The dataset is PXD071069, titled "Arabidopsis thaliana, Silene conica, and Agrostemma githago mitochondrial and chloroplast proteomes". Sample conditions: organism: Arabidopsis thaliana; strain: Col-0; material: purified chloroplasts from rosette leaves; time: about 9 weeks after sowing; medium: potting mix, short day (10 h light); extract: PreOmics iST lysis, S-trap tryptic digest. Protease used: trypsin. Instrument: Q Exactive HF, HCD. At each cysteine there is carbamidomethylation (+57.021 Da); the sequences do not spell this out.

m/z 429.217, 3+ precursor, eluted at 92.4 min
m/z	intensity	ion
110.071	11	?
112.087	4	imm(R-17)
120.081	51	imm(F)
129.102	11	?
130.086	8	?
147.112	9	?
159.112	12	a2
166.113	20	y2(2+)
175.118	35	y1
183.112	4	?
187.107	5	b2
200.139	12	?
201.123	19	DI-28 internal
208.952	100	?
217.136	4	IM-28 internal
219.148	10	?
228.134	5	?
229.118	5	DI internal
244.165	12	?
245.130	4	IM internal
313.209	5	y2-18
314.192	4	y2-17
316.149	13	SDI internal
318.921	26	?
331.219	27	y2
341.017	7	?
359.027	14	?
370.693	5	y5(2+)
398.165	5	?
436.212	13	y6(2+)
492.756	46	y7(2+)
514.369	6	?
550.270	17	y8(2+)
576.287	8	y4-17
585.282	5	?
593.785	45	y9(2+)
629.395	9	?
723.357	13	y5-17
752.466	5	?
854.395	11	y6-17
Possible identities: {"VSDIMFFDRR": 0.99}
Formula: C57H88N16O16S | Monoisotopic mass: 1284.6285 Da | Share of listed intensity explained: 59% | Cleavages seen: 7 of 9 | Neutral mass: 1284.629 Da | Residues whose order the peaks leave open: F6-D8